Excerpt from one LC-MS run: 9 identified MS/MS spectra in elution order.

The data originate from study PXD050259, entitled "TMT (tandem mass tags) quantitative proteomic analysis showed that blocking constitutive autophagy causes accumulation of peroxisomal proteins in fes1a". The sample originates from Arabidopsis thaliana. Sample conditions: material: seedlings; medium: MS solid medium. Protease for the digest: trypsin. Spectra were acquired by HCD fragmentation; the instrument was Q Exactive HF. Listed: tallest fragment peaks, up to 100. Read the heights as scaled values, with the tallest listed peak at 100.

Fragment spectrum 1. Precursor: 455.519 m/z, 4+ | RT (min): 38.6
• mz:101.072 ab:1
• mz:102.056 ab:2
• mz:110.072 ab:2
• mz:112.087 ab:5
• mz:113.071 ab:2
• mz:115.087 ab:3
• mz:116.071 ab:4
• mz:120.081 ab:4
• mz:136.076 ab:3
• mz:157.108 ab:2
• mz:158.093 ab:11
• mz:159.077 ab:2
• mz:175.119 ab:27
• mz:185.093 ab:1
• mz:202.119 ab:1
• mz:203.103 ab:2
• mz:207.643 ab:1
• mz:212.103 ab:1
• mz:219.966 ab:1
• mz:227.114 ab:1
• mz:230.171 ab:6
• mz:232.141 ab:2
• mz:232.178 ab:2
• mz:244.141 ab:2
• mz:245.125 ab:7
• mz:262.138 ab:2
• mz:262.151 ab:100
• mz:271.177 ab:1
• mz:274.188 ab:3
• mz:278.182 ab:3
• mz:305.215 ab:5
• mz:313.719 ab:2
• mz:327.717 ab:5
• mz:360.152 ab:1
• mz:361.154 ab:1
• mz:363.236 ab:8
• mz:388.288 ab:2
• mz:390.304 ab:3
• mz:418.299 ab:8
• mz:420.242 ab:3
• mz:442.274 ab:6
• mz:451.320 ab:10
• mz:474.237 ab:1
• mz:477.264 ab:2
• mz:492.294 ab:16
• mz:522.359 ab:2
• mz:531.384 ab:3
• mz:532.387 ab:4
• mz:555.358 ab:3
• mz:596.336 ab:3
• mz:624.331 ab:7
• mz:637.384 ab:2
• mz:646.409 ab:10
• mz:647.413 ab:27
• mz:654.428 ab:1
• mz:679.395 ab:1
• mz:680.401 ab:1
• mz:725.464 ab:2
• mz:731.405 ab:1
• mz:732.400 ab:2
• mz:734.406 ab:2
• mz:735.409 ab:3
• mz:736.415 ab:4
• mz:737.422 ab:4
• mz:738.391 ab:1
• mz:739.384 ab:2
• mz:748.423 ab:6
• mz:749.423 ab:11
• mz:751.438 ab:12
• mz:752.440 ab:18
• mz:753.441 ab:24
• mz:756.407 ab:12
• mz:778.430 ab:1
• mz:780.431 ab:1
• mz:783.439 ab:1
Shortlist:
- [TMTpro]-HLVAVQTEDAK[TMTpro]: 90%
Fragment annotation:
101.072,imm Q
102.056,imm E
110.072,imm H
278.182,b2^2
305.215,tag ion
327.717,b3^2
363.236,b4^2
442.274,b1
451.320,y1
522.359,y2
555.358,b2
637.384,y3
654.428,b3
680.401,y10-H2O^2
725.464,b4
748.423,y4-H2O

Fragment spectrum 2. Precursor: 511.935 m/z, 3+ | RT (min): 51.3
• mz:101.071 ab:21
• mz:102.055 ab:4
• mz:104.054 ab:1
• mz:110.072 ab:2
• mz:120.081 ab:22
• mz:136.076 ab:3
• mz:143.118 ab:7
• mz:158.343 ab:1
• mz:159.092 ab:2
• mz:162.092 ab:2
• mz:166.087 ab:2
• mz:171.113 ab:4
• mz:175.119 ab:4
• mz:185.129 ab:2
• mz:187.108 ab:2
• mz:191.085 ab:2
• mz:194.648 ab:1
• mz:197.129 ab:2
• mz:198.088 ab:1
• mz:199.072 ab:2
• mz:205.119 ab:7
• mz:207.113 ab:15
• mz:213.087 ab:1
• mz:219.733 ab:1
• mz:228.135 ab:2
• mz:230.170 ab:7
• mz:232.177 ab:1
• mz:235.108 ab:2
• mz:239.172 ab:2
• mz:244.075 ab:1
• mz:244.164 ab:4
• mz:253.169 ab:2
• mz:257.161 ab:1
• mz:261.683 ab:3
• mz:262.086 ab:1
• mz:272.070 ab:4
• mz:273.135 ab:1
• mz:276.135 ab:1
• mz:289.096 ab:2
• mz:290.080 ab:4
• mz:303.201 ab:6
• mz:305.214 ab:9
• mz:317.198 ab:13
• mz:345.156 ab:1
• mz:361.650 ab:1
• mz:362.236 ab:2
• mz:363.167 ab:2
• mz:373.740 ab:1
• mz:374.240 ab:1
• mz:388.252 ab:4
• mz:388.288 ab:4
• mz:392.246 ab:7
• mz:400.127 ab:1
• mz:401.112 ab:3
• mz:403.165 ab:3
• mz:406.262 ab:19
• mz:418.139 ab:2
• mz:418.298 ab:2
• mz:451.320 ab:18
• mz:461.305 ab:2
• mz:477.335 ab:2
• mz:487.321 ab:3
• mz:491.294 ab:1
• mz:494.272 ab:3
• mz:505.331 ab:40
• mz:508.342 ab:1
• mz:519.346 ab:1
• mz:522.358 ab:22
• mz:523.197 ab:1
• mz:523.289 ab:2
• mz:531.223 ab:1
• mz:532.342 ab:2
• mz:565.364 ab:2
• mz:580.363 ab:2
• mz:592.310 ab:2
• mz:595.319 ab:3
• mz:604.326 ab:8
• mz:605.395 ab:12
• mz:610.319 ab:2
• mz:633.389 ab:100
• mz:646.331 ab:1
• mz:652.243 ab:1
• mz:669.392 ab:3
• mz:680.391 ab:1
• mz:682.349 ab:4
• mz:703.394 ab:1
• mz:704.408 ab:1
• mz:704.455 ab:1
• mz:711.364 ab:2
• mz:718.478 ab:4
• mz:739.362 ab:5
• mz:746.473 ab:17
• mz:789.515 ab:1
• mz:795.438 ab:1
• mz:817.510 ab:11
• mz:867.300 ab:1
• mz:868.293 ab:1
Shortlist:
- [TMTpro]-SMSELSTGYVR: 90%
Fragment annotation:
102.055,imm E
104.054,imm M
136.076,imm Y
175.119,y1
257.161,y2-NH3
305.214,tag ion
392.246,b1
494.272,y4
523.289,b2
592.310,b3-H2O
595.319,y5
610.319,b3
682.349,y6
711.364,a4
739.362,b4
795.438,y7

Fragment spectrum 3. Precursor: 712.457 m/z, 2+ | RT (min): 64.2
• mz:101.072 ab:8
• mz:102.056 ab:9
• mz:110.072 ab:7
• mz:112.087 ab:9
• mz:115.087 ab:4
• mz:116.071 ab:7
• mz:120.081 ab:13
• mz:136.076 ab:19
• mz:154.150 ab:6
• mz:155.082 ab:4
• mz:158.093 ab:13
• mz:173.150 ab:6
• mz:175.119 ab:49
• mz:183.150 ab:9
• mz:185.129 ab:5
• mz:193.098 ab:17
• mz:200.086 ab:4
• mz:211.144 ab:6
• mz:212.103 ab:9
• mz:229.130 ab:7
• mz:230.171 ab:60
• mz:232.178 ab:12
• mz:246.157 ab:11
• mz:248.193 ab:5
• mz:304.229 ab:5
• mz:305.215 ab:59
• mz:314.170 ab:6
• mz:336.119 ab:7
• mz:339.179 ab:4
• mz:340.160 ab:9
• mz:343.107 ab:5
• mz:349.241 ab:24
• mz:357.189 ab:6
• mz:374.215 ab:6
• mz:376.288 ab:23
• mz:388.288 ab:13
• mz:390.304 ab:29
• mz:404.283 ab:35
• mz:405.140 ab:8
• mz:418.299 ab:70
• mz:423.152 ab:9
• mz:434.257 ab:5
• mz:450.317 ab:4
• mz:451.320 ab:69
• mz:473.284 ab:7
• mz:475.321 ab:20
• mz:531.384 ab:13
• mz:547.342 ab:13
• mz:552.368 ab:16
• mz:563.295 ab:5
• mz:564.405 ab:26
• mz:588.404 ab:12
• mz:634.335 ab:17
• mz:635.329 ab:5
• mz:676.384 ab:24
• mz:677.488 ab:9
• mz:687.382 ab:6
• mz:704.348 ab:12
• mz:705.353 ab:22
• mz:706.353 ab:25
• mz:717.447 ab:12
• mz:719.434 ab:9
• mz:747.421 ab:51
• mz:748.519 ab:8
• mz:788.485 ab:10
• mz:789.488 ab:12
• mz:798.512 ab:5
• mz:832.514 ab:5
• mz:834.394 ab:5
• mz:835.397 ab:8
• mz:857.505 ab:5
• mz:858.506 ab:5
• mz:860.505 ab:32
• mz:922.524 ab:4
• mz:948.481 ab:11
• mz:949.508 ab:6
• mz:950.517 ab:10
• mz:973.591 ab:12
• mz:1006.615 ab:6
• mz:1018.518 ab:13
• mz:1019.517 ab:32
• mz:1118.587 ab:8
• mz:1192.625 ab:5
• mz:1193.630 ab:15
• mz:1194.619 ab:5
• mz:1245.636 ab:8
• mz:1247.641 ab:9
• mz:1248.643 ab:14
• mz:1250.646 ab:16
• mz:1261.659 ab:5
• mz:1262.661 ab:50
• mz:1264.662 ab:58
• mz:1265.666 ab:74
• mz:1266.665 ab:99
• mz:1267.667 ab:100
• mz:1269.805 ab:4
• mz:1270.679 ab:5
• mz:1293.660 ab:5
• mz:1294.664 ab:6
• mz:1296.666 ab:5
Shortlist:
- [TMTpro]-LEEAIIK[TMTpro]: 95%
Fragment annotation:
102.056,imm E
305.215,tag ion
314.170,int EAI
390.304,a1
418.299,b1
451.320,y1
547.342,b2
564.405,y2
676.384,b3
677.488,y3
747.421,b4
748.519,y4
832.514,a5
860.505,b5
973.591,b6
1006.615,y6
Likely interfering peptide: [TMTpro]-VALEAC[Carbamidomethyl]VQAR, 2+, precursor 710.90. Ions: y1 175.119, y2 246.157, y3 374.215, y4 473.284, b2 475.321, b3 588.404, y6 704.348, b4 717.447, b5 788.485

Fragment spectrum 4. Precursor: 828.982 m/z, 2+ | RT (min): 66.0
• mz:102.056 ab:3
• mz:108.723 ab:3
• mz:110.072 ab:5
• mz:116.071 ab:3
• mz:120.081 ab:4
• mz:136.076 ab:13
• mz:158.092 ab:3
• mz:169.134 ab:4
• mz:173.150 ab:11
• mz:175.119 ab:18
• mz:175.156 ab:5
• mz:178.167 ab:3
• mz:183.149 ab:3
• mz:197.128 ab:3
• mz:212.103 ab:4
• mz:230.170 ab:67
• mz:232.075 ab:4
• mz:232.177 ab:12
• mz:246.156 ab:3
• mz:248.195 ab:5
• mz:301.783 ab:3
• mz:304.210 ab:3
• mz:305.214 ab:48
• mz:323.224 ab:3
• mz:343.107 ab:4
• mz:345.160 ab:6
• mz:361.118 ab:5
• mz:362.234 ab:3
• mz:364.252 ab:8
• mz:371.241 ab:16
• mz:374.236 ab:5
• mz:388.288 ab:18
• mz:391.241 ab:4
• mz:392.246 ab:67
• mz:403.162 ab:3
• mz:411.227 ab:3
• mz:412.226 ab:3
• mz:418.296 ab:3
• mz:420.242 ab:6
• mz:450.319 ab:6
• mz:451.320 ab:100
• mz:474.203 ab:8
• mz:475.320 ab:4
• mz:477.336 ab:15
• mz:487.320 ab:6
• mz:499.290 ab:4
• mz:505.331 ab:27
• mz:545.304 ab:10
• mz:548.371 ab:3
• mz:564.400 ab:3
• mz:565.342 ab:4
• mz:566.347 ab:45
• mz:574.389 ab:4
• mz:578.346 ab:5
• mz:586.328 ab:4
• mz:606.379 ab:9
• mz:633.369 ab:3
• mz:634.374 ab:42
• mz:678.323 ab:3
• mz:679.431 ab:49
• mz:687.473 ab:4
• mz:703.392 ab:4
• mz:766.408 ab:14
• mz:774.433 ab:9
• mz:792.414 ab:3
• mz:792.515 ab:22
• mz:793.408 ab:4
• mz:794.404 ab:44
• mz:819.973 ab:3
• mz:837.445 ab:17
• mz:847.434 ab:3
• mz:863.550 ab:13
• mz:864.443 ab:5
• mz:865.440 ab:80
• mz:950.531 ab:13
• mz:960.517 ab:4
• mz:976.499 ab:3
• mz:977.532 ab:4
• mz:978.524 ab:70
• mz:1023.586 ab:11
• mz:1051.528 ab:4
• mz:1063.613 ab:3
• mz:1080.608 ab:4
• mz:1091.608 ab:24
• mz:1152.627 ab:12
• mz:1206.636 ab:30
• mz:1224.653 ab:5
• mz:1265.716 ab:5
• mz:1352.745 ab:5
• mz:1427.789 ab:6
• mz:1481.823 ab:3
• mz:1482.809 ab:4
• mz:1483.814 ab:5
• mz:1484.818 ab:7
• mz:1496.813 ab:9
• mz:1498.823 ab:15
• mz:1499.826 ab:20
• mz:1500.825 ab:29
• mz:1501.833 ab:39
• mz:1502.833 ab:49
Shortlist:
- [TMTpro]-SIEC[Carbamidomethyl]AIIDK[TMTpro]: 99%
Fragment annotation:
102.056,imm E
232.075,int C[Carbamidomethyl]A
305.214,tag ion
343.107,int EC[Carbamidomethyl]A-H2O
345.160,int C[Carbamidomethyl]AI
361.118,int EC[Carbamidomethyl]A
364.252,a1
392.246,b1
403.162,int IEC[Carbamidomethyl]
451.320,y1
474.203,int IEC[Carbamidomethyl]A
477.336,a2
487.320,b2-H2O
505.331,b2
566.347,y2
606.379,a3
634.374,b3
679.431,y3
766.408,a4
792.515,y4
794.404,b4
819.973,prec-H2O^2
837.445,a5
847.434,b5-H2O
863.550,y5
865.440,b5
950.531,a6
960.517,b6-H2O
978.524,b6
1023.586,y6
1063.613,a7
1091.608,b7
1152.627,y7
1206.636,b8
1265.716,y8

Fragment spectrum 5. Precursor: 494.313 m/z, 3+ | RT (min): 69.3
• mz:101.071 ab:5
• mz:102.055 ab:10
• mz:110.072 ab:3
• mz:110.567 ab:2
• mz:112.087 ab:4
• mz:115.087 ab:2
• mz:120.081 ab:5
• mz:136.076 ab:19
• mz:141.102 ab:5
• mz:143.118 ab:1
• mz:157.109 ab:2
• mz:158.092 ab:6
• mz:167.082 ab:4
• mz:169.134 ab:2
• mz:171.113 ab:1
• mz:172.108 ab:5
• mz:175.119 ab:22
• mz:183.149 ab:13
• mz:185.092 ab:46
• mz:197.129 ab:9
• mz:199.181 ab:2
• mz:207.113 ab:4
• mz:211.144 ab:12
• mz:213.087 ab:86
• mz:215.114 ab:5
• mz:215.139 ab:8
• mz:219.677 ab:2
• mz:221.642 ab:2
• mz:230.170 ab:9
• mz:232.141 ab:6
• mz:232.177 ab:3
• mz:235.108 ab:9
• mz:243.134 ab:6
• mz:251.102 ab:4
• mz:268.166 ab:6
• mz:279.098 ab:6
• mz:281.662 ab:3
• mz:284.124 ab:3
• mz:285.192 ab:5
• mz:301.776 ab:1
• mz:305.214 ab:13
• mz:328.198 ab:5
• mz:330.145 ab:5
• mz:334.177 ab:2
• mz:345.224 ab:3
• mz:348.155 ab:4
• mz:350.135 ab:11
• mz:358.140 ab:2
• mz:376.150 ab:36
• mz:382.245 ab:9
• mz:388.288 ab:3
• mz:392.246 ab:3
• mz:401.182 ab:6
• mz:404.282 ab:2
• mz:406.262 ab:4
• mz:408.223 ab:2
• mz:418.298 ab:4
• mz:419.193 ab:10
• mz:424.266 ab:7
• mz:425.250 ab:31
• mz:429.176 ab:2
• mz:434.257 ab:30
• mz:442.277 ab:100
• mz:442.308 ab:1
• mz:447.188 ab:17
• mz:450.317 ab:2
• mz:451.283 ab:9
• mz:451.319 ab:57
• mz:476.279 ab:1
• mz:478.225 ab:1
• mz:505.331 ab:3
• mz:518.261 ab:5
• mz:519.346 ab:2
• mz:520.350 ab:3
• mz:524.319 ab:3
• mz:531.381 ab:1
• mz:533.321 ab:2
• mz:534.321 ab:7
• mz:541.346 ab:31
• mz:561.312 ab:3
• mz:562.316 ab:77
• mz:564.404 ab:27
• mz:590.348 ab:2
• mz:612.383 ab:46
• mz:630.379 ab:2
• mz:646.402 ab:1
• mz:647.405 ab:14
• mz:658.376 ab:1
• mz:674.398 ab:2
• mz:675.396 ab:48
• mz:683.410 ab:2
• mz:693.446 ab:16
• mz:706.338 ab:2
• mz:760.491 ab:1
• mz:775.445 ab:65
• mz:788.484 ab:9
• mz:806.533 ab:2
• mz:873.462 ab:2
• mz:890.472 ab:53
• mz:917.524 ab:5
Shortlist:
- [TMTpro]-EQLLELK[TMTpro]: 99%
Fragment annotation:
101.071,imm Q
102.055,imm E
305.214,tag ion
406.262,a1
434.257,b1
451.319,y1
534.321,a2
562.316,b2
564.404,y2
647.405,a3
658.376,b3-NH3
675.396,b3
693.446,y3
760.491,a4
788.484,b4
806.533,y4
917.524,b5

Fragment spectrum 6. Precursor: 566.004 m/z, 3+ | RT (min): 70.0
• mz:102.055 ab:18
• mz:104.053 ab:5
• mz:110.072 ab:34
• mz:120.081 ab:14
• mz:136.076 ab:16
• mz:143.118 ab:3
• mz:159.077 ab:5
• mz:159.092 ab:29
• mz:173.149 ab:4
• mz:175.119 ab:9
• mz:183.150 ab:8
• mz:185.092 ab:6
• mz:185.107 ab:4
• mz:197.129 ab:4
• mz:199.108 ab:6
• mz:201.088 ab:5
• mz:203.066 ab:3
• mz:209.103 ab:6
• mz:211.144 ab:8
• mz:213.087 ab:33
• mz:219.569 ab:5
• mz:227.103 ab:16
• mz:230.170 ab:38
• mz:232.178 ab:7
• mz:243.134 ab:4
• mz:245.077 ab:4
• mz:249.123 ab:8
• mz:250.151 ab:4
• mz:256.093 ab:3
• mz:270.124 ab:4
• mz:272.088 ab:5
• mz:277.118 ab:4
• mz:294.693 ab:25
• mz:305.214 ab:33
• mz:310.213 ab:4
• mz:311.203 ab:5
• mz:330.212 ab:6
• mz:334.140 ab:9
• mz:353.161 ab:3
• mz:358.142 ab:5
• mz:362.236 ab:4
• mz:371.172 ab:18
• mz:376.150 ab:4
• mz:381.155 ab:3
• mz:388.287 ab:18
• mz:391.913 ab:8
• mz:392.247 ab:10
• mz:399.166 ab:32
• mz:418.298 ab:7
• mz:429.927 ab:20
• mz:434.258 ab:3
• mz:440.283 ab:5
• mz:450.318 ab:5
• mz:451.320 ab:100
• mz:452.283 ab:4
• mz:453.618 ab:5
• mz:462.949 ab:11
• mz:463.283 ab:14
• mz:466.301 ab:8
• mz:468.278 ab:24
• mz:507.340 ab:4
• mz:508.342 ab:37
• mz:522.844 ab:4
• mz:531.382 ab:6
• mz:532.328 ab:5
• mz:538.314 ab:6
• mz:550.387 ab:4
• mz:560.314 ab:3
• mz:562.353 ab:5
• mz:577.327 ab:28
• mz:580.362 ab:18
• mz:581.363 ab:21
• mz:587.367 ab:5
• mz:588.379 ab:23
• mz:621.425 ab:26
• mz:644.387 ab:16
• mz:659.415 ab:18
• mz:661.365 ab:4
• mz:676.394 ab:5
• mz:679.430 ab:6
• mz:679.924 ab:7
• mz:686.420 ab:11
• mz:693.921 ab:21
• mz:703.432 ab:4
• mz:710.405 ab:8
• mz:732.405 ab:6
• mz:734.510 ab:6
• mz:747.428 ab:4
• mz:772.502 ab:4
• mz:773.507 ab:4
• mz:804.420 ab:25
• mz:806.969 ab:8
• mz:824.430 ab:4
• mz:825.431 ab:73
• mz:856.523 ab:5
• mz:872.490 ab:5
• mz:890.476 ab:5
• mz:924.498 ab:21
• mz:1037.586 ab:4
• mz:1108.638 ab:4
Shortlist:
- [TMTpro]-YLEDVIAHK[TMTpro]: 99%
Fragment annotation:
102.055,imm E
110.072,imm H
136.076,imm Y
294.693,y2^2
305.214,tag ion
330.212,y3^2
440.283,a1
451.320,y1
468.278,b1
581.363,b2
588.379,y2
659.415,y3
710.405,b3
772.502,y4
773.507,y4 13C
825.431,b4
924.498,b5
1037.586,b6

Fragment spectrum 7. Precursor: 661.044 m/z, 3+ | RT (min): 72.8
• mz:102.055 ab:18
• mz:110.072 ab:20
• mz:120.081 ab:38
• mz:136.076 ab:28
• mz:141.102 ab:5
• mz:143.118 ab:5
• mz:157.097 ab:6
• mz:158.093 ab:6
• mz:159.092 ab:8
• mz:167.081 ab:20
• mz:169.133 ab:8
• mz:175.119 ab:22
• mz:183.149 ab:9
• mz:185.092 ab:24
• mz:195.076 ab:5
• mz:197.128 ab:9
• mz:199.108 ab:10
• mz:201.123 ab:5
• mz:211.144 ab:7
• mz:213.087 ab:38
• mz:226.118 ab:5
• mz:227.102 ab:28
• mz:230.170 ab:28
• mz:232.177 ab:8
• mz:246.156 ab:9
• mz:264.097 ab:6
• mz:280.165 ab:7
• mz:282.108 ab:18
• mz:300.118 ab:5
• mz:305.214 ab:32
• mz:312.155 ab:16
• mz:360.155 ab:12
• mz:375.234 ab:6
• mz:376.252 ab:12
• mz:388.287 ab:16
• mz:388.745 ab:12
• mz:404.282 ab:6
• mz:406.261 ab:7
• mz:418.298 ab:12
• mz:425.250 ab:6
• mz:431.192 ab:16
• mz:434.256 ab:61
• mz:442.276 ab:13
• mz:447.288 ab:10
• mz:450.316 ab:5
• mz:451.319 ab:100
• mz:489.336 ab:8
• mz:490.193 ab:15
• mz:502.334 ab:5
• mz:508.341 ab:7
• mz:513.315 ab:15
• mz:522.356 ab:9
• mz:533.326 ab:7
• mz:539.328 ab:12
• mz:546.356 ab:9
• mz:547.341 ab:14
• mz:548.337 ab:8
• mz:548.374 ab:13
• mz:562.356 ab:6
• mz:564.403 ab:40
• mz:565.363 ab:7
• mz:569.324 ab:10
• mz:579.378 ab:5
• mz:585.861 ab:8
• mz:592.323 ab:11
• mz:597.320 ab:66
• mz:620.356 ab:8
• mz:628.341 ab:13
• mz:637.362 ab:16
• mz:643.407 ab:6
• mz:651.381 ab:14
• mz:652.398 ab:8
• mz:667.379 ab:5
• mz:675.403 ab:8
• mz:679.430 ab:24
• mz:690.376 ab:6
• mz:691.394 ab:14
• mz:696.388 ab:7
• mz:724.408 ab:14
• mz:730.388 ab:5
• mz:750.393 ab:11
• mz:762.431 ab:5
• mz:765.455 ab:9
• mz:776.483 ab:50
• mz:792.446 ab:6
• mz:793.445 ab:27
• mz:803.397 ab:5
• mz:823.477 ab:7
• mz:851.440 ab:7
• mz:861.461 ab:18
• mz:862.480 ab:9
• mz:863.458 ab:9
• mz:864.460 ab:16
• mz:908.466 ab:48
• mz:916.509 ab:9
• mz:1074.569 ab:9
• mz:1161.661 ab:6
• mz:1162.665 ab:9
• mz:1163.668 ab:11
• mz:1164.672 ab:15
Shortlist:
- [TMTpro]-EYPVDPSLPDIK[TMTpro]: 99%
Fragment annotation:
102.055,imm E
136.076,imm Y
282.108,int DPS-H2O
300.118,int DPS
305.214,tag ion
312.155,int PVD
388.745,y4^2
406.261,a1
434.256,b1
451.319,y1
564.403,y2
569.324,a2
597.320,b2
679.430,y3
776.483,y4
793.445,b4
908.466,b5

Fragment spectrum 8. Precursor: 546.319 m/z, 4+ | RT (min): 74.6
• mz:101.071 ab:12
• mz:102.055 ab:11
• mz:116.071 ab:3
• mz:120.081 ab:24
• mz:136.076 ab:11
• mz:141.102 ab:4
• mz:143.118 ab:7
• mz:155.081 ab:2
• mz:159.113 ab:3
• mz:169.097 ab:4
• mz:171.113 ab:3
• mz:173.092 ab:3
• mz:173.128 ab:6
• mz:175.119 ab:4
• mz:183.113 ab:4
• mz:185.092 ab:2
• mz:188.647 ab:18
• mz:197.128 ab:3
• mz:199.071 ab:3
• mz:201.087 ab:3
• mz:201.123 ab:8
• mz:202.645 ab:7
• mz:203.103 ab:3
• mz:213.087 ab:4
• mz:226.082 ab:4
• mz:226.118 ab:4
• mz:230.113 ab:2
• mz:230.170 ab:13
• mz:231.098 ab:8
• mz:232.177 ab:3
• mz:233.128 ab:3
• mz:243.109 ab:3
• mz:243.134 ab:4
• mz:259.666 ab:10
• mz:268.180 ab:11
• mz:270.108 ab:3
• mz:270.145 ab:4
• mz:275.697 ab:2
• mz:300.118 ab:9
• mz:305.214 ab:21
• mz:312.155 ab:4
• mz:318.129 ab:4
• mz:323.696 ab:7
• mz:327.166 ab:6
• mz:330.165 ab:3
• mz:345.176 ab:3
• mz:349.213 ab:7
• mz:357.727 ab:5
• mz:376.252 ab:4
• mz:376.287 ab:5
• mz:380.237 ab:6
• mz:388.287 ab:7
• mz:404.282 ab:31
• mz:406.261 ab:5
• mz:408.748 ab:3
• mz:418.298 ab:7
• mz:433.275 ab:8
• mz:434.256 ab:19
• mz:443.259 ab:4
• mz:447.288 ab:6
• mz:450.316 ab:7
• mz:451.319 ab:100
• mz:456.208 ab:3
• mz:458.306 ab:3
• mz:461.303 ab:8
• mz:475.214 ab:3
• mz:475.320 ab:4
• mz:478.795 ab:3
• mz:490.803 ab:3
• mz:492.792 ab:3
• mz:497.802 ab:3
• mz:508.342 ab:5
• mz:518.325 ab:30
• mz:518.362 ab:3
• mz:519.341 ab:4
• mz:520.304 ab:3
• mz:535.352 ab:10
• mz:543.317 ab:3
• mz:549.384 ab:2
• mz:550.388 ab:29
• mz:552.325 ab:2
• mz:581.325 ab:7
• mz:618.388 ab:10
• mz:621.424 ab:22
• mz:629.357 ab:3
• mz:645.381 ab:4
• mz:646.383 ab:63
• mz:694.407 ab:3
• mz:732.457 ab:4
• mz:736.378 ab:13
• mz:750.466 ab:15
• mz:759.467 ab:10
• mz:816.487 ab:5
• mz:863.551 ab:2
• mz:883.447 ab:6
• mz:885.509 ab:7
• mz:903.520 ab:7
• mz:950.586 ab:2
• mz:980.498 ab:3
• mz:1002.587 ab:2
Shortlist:
- [TMTpro]-VNQIGSVTESIEAVK[TMTpro]: 99%
Fragment annotation:
101.071,imm Q
102.055,imm E
143.118,int IG-CO
171.113,int IG
173.092,int EA-CO
173.128,int VT-CO
183.113,int VT-H2O
201.087,int EA
201.123,int VT
203.103,int TE-CO
213.087,int TE-H2O
231.098,int TE
243.109,int NQ
243.134,int IE
275.697,y2^2
300.118,int TES-H2O
305.214,tag ion
312.155,int VTE-H2O
318.129,int TES
330.165,int VTE
345.176,int GSVT
376.287,a1
404.282,b1
451.319,y1
518.325,b2
550.388,y2
618.388,a3
621.424,y3
629.357,b3-NH3
646.383,b3
732.457,y4-H2O
750.466,y4
759.467,b4
816.487,b5
863.551,y5
885.509,b6-H2O
903.520,b6
950.586,y6
1002.587,b7

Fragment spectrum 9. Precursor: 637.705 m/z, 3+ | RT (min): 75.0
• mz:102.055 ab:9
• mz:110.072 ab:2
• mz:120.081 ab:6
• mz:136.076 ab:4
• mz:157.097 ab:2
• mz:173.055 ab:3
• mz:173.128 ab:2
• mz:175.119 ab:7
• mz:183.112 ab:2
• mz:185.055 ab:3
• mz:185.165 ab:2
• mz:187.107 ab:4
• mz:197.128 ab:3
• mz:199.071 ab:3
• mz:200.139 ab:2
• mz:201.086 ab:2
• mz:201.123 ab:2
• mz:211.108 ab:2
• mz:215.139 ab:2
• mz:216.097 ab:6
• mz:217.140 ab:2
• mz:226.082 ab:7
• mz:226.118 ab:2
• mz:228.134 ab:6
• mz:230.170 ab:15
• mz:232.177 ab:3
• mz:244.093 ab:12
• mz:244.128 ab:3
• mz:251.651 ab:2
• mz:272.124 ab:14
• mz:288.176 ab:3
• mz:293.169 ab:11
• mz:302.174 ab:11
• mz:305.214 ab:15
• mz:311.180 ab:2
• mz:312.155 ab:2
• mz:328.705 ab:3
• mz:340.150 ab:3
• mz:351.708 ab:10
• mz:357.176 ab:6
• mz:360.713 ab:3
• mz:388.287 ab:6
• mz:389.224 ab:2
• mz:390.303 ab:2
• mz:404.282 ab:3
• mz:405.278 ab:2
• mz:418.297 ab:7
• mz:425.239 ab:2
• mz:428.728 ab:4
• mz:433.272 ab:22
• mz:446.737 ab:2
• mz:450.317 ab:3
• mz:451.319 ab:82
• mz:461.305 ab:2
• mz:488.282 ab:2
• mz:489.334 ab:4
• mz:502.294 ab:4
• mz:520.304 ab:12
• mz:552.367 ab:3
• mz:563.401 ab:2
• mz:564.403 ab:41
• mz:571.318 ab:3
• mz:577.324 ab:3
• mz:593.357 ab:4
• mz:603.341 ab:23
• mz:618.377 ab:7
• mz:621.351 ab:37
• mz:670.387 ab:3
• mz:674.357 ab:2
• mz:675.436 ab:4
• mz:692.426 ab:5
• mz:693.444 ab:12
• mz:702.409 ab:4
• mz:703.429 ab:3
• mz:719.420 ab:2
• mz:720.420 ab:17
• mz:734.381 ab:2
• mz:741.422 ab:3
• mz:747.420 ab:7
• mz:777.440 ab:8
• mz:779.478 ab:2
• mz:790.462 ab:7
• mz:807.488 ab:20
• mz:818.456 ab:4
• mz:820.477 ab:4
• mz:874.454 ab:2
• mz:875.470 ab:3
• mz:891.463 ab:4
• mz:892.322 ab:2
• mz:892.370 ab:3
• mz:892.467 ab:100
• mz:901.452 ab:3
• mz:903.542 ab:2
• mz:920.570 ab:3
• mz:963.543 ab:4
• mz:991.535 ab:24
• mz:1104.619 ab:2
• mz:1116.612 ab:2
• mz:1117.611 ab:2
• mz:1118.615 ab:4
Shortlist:
- [TMTpro]-QSTVGDVINELK[TMTpro]: 99%
Fragment annotation:
102.055,imm E
157.097,int VG
173.055,int GD
173.128,int TV-CO
183.112,int TV-H2O
200.139,int IN-CO
201.123,int TV
216.097,int NE-CO
226.082,int NE-H2O
228.134,int IN
244.093,int NE
272.124,int VGD
305.214,tag ion
357.176,int INE
405.278,a1
433.272,b1
451.319,y1
502.294,b2-H2O
520.304,b2
564.403,y2
593.357,a3
603.341,b3-H2O
621.351,b3
675.436,y3-H2O
692.426,a4
693.444,y3
702.409,b4-H2O
720.420,b4
777.440,b5
790.462,y4-NH3
807.488,y4
874.454,b6-H2O
892.467,b6
903.542,y5-NH3
920.570,y5
963.543,a7
991.535,b7
1104.619,b8